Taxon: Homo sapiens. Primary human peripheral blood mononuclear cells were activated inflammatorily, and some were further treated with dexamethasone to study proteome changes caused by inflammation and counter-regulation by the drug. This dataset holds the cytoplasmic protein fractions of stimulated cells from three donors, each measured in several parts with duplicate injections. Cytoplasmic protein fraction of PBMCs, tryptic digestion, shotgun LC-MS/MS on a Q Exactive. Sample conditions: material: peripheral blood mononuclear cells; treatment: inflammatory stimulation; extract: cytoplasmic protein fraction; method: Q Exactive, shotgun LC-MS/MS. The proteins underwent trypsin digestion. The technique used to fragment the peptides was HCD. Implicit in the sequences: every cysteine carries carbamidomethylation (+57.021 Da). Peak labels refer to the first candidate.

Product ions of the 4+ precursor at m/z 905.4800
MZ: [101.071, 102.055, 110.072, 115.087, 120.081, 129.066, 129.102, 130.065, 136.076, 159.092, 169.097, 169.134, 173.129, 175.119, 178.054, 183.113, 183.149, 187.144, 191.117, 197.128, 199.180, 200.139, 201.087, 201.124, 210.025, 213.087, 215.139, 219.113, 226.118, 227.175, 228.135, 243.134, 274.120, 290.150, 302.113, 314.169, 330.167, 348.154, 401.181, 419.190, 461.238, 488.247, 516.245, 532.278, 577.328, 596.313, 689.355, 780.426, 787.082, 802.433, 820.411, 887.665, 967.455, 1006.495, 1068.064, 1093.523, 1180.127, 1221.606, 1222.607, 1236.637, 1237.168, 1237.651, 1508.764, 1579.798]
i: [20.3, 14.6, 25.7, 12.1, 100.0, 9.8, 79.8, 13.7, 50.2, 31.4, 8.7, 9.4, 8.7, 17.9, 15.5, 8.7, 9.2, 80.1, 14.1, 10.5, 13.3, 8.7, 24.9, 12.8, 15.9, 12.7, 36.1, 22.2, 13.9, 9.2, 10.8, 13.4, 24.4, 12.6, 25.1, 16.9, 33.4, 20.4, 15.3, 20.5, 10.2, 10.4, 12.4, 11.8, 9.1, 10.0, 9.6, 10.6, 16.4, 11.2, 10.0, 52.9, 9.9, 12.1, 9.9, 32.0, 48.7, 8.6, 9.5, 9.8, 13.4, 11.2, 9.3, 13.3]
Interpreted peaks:
- Imm-Q, 101.07
- Imm-E, 102.06
- Imm-F, 120.08
- Imm-W, 159.09
- y1, 175.12
- a2, 187.14
- b2-H2O, 197.13
- b2, 215.14
- internal-AFA, 290.15
- internal-AEI, 314.17
- b3, 330.17
- internal-FAE, 348.15
- internal-DWV, 401.18
- internal-AFAE, 419.19
- internal-FAEI, 461.24
- a4, 488.25
- b4, 516.25
- y5, 577.33
- internal-PQNQK, 596.31
- y6-NH3, 689.36
- y21(3+), 787.08
- y7, 820.41
- y8, 1006.50
- y9, 1093.52
- y21(2+), 1180.13
- y10, 1221.61
- y10 isotope, 1222.61
- y13, 1508.76
- y14, 1579.80
ID: TIDWVAFAEIIPQNQKAIASSLKSWNETLTSR at M+1 (confidence 90%)
Calculated monoisotopic mass: 3616.8889 Da
Intensity explained: 51%
Bond coverage: 12 of 31
Source protein: ATP synthase peripheral stalk subunit d, mitochondrial (ATP5PD, O75947)
Order taken from the database: T1-I2, V5-I11, P12-I18, S20-L22, N26-E27, T28-S31